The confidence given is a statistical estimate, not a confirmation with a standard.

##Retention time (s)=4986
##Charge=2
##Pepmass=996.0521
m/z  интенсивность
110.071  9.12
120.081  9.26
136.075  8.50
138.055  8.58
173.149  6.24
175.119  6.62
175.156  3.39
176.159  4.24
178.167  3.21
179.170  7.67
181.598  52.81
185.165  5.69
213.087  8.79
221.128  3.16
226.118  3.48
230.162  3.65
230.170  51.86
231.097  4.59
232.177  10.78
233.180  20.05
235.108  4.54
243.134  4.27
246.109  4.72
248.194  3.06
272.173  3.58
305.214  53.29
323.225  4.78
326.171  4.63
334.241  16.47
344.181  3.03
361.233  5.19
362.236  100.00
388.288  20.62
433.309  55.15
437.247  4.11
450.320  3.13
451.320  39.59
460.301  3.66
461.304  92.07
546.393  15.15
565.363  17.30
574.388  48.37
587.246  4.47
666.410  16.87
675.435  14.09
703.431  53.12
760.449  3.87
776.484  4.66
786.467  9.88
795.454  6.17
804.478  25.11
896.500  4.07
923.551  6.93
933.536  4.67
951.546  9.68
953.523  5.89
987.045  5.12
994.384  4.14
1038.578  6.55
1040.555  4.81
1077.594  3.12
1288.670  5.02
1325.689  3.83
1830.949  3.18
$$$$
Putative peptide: (tmtpro)-GVLETFSGTETNK(tmtpro) 0.99
PTMs: a TMTpro tag on the N-terminus and a TMTpro tag on K13; Elemental formula: C75[13C]14H145N17[15N]4O29; Error: +1.4 ppm; Matched intensity: 71%; Backbone bonds with an ion: 12 of 12; Protein: GTP:AMP phosphotransferase AK3, mitochondrial (Ak3, Q9WTP7); Residues: 191-203; Species: Mus musculus; Precursor neutral mass: 1990.090 Da
Peaks accounted for: 451.32 = y1, 565.36 = y2, 666.41 = y3, 795.45 = y4, 896.50 = y5, 953.52 = y6, 1040.56 = y7, 1288.67 = y9, 362.24 = b1, 461.30 = b2, 574.39 = b3, 703.43 = b4, 804.48 = b5, 951.55 = b6, 1038.58 = b7, 1325.69 = b10, 786.47 = b5-H2O, 933.54 = b6-H2O, 1077.59 = b8-H2O, 334.24 = a1, 433.31 = a2, 546.39 = a3, 675.44 = a4, 776.48 = a5, 923.55 = a6, 987.05 = prec-H2O(2+), 213.09 = ET-H2O internal, 231.10 = ET internal, 235.11 = FS internal, 243.13 = LE internal, 246.11 = SGT internal, 326.17 = LET-H2O internal, 344.18 = LET internal, 120.08 = immonium F, 305.21 = intact tag

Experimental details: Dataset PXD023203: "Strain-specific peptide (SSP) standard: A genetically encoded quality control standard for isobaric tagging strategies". Organism of origin: Mus musculus. Conditions of this sample: material: liver; mixed channels: liver from 8 mouse strains (129S1/SvImJ, A/J, C57BL/6J, CAST/EiJ, NOD/ShiLtJ, NZO/HlLtJ, PWK/PhJ, WSB/EiJ). The sample was digested using trypsin. The fragmentation method was HCD, and the measurements were made on Orbitrap Eclipse.